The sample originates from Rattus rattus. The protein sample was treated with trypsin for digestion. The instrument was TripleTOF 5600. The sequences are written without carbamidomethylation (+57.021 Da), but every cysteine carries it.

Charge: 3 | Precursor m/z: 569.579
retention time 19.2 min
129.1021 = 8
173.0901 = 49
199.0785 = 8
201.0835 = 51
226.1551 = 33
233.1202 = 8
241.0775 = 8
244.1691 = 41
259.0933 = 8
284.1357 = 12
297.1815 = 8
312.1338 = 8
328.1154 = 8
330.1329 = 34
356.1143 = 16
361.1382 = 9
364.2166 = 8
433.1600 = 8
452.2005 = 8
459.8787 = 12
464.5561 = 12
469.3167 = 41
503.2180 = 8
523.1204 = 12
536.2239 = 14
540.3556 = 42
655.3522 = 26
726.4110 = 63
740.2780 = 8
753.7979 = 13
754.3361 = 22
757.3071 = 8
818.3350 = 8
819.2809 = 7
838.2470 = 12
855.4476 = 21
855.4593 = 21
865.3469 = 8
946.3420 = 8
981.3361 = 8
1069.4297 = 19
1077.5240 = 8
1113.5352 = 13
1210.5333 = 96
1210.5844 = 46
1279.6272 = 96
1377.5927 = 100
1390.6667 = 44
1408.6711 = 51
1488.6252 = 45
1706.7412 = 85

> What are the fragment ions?
244.1691 is y_2, 469.3167 is y_4, 540.3556 is y_5, 726.4110 is y_7, 855.4593 is y_8, 1113.5352 is y_10, 1377.5927 is y_12, 818.3350 is y_14++, 201.0835 is b_2, 330.1329 is b_3, 129.1021 is y_1-H2O, 226.1551 is y_2-H2O, 1279.6272 is y_12-H3PO4, 1408.6711 is y_13-H3PO4, 1488.6252 is y_13-H2O, 173.0901 is a_2, 259.0933 is EE internal

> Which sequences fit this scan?
AEEPS[+79.9663]EEEADAPKPK [almost certain, 99%]

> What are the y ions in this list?
y2, y4, y5, y7, y8, y10, y12 and y14.

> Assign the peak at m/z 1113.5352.
The peak at m/z 1113.5352 is y_10: the last 10 residues (EEEADAPKPK), charge 1+.

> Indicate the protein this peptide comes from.
Nucleolar RNA helicase 2 (Ddx21, Q3B8Q1, Rattus norvegicus), residues 115 to 129 (not unique: other genes encoding it, 1).

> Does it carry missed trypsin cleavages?
None present.